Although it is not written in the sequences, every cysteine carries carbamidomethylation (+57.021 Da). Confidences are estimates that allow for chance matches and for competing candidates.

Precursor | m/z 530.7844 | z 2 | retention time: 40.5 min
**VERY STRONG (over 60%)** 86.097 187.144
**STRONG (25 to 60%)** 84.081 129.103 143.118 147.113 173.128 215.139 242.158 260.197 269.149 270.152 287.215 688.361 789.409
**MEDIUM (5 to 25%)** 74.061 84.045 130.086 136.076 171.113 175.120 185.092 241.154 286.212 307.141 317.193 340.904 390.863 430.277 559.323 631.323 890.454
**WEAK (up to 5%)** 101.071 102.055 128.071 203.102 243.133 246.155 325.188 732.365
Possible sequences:
1. GLTTEELAAR [very strong, 99%]
Modified residues: none | Calculated mass: 1059.5560 Da | Precursor mass error: -1.7 ppm | Bond coverage: 8 of 9 | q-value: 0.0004 | Precursor neutral mass: 1059.554 Da
Fragment ions: 175.120 y1 +R | 246.155 y2 +A | 317.193 y3 +A | 430.277 y4 +L | 559.323 y5 +E | 688.361 y6 +E | 789.409 y7 +T | 890.454 y8 +T | 171.113 b2 +GL | 143.118 a2 | 74.061 imm(T) | 84.045 imm(E-H2O) | 86.097 imm(L/I) | 102.055 imm(E)

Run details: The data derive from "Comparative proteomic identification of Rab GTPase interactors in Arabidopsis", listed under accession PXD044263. Organism(s): Arabidopsis thaliana. Sample conditions: strain: Col-0; material: roots; treatment: naphthyl acetic acid; dose: 5 µM; time: 3 days after treatment (17 days growth); medium: 0.3x Murashige and Skoog, 1% sucrose, liquid; extract: anti-GFP co-immunoprecipitation of crosslinked microsomes. Digestion was done with trypsin. The instrument was Q Exactive.